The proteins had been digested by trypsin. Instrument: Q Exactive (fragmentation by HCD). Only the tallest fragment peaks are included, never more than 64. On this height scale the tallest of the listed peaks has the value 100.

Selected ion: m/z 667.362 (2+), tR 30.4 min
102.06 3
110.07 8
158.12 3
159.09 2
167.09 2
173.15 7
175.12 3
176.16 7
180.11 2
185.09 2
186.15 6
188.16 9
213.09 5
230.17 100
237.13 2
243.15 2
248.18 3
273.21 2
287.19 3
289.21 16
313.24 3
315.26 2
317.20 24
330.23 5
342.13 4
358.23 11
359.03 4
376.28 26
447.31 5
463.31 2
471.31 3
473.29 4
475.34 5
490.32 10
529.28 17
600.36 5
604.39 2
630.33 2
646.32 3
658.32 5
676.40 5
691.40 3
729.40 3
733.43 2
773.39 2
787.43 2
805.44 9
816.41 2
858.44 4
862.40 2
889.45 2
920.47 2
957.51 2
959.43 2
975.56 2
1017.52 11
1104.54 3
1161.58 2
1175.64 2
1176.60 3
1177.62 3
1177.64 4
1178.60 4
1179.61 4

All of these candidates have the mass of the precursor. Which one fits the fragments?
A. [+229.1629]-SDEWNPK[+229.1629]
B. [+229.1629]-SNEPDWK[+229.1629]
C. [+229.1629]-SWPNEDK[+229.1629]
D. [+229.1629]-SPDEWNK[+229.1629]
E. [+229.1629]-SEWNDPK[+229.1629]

The peptide is [+229.1629]-SPDEWNK[+229.1629] (D). Matched b and y ion counts: 3 for A, 3 for B, 3 for C, 9 for D and 3 for E.

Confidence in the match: confident
Identified fragments: immonium E (102.06) | immonium W (159.09) | intact tag (230.17) | a1 (289.21) | b1 (317.20) | PDE internal (342.13) | y1 (376.28) | y2-NH3 (473.29) | y2 (490.32) | b3 (529.28) | a4 (630.33) | b4 (658.32) | y3 (676.40) | y4-H2O (787.43) | y4 (805.44) | y5 (920.47) | y6 (1017.52)